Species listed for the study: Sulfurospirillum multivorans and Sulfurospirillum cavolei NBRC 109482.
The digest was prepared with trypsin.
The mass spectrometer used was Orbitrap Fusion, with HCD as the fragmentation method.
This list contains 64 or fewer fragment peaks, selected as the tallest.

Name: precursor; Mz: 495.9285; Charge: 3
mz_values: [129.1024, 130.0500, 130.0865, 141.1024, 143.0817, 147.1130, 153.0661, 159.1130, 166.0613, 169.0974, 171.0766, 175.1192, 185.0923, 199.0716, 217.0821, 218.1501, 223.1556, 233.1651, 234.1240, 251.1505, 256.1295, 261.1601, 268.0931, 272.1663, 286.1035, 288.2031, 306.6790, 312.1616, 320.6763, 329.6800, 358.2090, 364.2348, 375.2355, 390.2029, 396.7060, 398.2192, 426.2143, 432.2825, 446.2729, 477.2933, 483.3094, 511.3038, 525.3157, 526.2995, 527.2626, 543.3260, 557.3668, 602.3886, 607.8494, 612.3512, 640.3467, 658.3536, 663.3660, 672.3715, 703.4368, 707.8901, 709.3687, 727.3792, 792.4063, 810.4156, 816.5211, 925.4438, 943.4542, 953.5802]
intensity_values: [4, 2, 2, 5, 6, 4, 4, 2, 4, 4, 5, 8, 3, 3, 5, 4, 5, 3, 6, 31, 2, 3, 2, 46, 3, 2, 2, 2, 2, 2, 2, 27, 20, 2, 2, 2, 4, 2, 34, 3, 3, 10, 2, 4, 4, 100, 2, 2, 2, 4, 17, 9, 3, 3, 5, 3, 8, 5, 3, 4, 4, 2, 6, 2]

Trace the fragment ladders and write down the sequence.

With a charge of 3+, the precursor at m/z 495.9285 amounts to 1484.764 Da as a neutral molecule.

y series, read from the C-terminus, beginning at water plus a proton (19.018):
y1 175.1192: +156.1014 = R
y2 288.2031: +113.0839 = L/I
y3 375.2355: +87.0324 = S
y4 446.2729: +71.0374 = A
y5 543.3260: +97.0531 = P
y6 658.3536: +115.0276 = D
Final y -> MH+: 827.42 = unidentified residues

b series, N-terminal end first, starting from the mass of a proton (1.007):
b2 251.1505: +250.1432 = perhaps H + L/I (order unknown)
b3 364.2348: +113.0843 = L/I
b4 511.3038: +147.0690 = F
b5 640.3467: +129.0429 = E
b6 727.3792: +87.0325 = S
b8 943.4542: +216.0750 = perhaps D + T, or E + S (order unknown)

From b 727.3792, y 658.3536 and the neutral mass: 101.05 = T

Sequence with mass gaps: {250.1432}LFESTDPASLR. L is written for L/I.

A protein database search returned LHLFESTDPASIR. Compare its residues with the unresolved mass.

250.1432 = LH (calculated 250.143)
The whole peptide comes to 1484.762 Da, against 1484.764 measured.

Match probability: 99%
Peak identities: {"175.1192": "y1+", "288.2031": "y2+", "375.2355": "y3+", "446.2729": "y4+", "543.3260": "y5+", "272.1663": "y5++", "658.3536": "y6+", "329.6800": "y6++", "251.1505": "b2+", "364.2348": "b3+", "511.3038": "b4+", "640.3467": "b5+", "320.6763": "b5++", "727.3792": "b6+", "943.4542": "b8+", "358.2090": "y3-NH3+", "525.3157": "y5-H2O+", "526.2995": "y5-NH3+", "709.3687": "b6-H2O+", "810.4156": "b7-H2O+", "925.4438": "b8-H2O+", "223.1556": "a2+", "483.3094": "a4+", "612.3512": "a5+", "141.1024": "internal PA-CO", "169.0974": "internal PA", "199.0716": "internal ES-H2O", "217.0821": "internal ES", "233.1651": "internal LF-CO", "256.1295": "internal PAS", "261.1601": "internal LF", "390.2029": "internal LFE", "398.2192": "internal HLF", "527.2626": "internal HLFE"}
Another precursor seems to contribute: AAENFHITGITLAK (3+), giving b2+ 143.0817, y1+ 147.1130, y2+ 218.1501, y4+ 432.2825, y6+ 602.3886, y7+ 703.4368, y8+ 816.5211, y9+ 953.5802